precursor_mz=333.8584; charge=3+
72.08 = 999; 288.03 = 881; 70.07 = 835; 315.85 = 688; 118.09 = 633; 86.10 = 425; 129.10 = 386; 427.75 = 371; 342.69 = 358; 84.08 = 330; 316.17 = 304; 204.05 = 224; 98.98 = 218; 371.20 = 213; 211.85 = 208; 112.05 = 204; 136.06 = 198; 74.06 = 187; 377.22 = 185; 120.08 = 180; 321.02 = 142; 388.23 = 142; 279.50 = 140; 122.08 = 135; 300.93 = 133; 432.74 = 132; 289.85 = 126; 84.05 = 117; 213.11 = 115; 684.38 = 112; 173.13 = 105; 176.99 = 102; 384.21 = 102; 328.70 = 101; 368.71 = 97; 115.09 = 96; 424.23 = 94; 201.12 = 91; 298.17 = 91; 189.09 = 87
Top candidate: RVDKNAPTV
Match confidence: strong, 90%
Calculated mass: 998.5509 Da
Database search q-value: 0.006
From protein: Coronin-1A (CORO1A, P31146)
Measured neutral mass: 998.553 Da
Stretches of unproven order: R1-D3, K4-A6, P7-T8
Explained peaks: 70.07: immonium P, 72.08: immonium V, 74.06: immonium T, 84.08: immonium K-17, 118.09: y1, 120.08: b2-17^2+, 201.12: y2-18, 298.17: b5-18^2+, 342.69: b6^2+, 371.20: b3, 432.74: b8-18^2+, 684.38: b6

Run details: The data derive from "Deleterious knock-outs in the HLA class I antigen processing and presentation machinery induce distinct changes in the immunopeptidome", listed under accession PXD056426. The origin of the sample is Homo sapiens. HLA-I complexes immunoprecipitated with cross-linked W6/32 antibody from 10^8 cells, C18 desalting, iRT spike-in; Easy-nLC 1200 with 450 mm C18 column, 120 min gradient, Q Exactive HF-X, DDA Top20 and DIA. Sample conditions: strain: HAP1; material: cultured cells; extract: HLA class I immunopeptides (W6/32 immunoprecipitation). Measurement was carried out with no protease digestion. MS2 fragmentation method: HCD.